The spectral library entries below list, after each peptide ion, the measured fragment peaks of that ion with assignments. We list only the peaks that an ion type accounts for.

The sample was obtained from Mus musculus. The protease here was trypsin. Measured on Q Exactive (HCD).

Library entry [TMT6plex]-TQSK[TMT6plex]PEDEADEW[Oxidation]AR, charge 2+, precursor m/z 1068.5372
112.088	3	R-NH3 immonium
158.093	10	y1-NH3+
175.119	42	y1+
229.130	9	y2-NH3+
230.171	95	whole tag
246.156	7	y2+
274.119	4	int W[Oxidation]A
303.224	10	a1+
331.219	20	b1+
430.221	14	y3-H2O+
431.202	4	y3-NH3+
448.231	29	y3+
459.277	18	b2+
518.314	7	a3+
546.309	10	b3+
559.263	18	y4-H2O+
577.273	100	y4+
622.848	17	b7++
687.370	4	b8++
763.340	17	y6+
771.390	4	b10-H2O++
780.401	15	b10++
780.904	15	b10++ isotope
844.923	7	b11++
874.372	7	y7-H2O+
875.574	29	a4+
885.556	8	b4-H2O+
892.381	49	y7+
903.567	29	b4+
1007.406	9	y8+
1059.529	3	prec-H2O++
1060.028	13	prec-NH3++
1129.662	4	b6+
1233.506	20	y10+
1244.694	25	b7+
1559.787	10	b10+
1688.831	3	b11+
Confidence: 90%

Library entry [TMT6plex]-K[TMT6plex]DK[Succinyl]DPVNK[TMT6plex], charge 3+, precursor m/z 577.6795
169.133	6	int PV-CO
197.129	4	int PV
230.170	76	whole tag
294.218	6	b1++
311.171	4	int PVN
351.731	69	b2++
376.275	22	y1+
465.786	7	b3++
473.292	65	y2-NH3+
490.319	42	y2+
514.297	5	b4-H2O++
523.300	100	b4++
589.387	8	y3+
669.417	3	y4-NH3+
686.439	87	y4+
702.456	7	b2+
801.466	3	y5+
1045.592	9	b4+
Confidence: 90%

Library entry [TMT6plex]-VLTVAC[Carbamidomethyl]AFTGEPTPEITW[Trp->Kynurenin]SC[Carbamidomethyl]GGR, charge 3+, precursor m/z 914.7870
102.055	6	E immonium
120.081	100	F immonium
133.043	22	C(cam) immonium
141.066	14	int TG-H2O
159.076	22	int TG
171.113	24	int VA
175.119	6	y1+
181.097	12	int PT-H2O
187.071	11	int GE
199.108	40	int PT
204.080	5	int AC[Carbamidomethyl]-CO
209.092	8	int EP-H2O
221.128	6	int FT-CO
227.103	57	int EP
230.170	23	whole tag
231.113	13	int FT-H2O
232.075	9	int AC[Carbamidomethyl]
249.123	15	int FT
288.119	8	int TGE
289.162	8	y3+
292.129	4	int TW[Trp->Kynurenin]
301.243	9	a1+
329.238	21	b1+
340.186	14	int PEI
442.323	21	b2+
449.192	10	y4+
525.360	22	b3-H2O+
536.224	20	y5+
543.371	48	b3+
583.766	13	y10++
614.444	6	a4+
624.428	20	b4-H2O+
642.438	62	b4+
709.271	7	y6-NH3+
713.475	52	b5+
726.298	15	y6+
827.346	36	y7+
845.512	6	a6+
873.506	31	b6+
940.430	25	y8+
944.543	31	b7+
1069.473	6	y9+
1091.615	4	b8+
1166.526	15	y10+
1364.623	9	y12+
Confidence: 90%

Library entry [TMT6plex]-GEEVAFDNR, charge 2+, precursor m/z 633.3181
112.087	5	R-NH3 immonium
120.081	13	F immonium
157.108	2	y1-H2O+
158.092	8	y1-NH3+
175.119	23	y1+
230.170	34	whole tag
259.197	2	a1+
263.102	3	int FD
271.151	3	y2-H2O+
272.135	44	y2-NH3+
287.191	5	b1+
289.162	100	y2+
388.239	8	a2+
416.234	14	b2+
517.282	10	a3+
545.277	39	b3+
616.353	6	a4+
624.807	3	prec-NH3++
644.345	26	b4+
687.387	4	a5+
715.382	22	b5+
721.362	4	y6+
834.456	3	a6+
850.405	3	y7+
862.450	5	b6+
977.477	19	b7+
Confidence: 99%

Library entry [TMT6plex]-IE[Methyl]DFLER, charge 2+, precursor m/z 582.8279
102.056	6	E immonium
112.087	11	R-NH3 immonium
120.081	26	F immonium
157.109	5	y1-H2O+
158.093	18	y1-NH3+
175.119	96	y1+
215.139	4	int LE-CO
230.171	82	whole tag
233.166	6	int FL-CO
241.083	2	int E[Methyl]D-H2O
243.134	5	int LE
259.093	7	int E[Methyl]D
261.160	7	int FL
286.152	2	y2-H2O+
287.135	11	y2-NH3+
304.162	5	y2+
315.260	19	a1+
343.255	28	b1+
388.151	3	int E[Methyl]DF-H2O
400.219	4	y3-NH3+
406.161	4	int E[Methyl]DF
417.245	4	y3+
486.313	14	b2+
547.287	5	y4-NH3+
564.315	66	y4+
601.340	100	b3+
679.342	3	y5+
720.414	6	a4+
748.409	39	b4+
822.400	8	y6+
833.499	5	a5+
861.492	11	b5+
Confidence: 90%